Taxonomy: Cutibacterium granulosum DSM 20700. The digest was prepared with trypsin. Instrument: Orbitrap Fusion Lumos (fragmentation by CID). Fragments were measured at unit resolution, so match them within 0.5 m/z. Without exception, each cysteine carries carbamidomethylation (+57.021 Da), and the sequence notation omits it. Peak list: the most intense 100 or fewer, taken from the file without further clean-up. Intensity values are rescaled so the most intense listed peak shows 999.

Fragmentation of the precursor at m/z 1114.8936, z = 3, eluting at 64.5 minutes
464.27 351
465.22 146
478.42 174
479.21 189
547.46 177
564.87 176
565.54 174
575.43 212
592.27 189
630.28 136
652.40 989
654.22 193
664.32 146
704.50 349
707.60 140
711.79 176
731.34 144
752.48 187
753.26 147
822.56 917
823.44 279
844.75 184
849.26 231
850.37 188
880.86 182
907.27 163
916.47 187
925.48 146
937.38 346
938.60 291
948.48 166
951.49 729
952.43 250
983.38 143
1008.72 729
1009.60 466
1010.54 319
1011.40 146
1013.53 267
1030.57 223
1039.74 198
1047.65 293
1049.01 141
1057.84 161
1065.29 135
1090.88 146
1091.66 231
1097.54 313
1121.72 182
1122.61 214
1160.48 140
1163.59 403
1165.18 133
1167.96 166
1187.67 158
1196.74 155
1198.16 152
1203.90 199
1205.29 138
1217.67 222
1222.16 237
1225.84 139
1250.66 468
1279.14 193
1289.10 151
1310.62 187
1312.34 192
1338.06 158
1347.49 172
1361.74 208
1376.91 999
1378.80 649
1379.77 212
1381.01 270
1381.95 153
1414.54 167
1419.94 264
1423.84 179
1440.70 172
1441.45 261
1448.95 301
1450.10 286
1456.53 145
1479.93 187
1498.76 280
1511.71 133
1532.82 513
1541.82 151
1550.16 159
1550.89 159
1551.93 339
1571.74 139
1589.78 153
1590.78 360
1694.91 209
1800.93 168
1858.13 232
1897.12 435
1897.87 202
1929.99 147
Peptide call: YGKDKPFDLVFHGGSGSTAQEIADAVSYGVVK
Posterior probability: 99%
PTMs: none | Chemical formula: C151H228N38O48 | Precursor neutral mass: 3341.659 Da
Fragment ions: y6 = 652.40, y8 = 822.56, b8 = 951.49, y10 = 1008.72, y13 = 1378.80, y15-H2O = 1532.82, y12 = 1250.66, y10 M+1 = 1009.60, b10 = 1163.59, y31 2+ = 1590.78, b4 = 464.27, y9 = 937.38, y8 M+1 = 823.44, b8 M+1 = 952.43, y13 M+1 = 1379.77, y17 = 1694.91, y13-NH3 = 1361.74, b23 2+ = 1203.90, b5 = 592.27, y11 = 1121.72, y20 2+ = 948.48, y15 = 1550.89, y24 2+ = 1196.74, b4 M+1 = 465.22, y22 2+ = 1090.88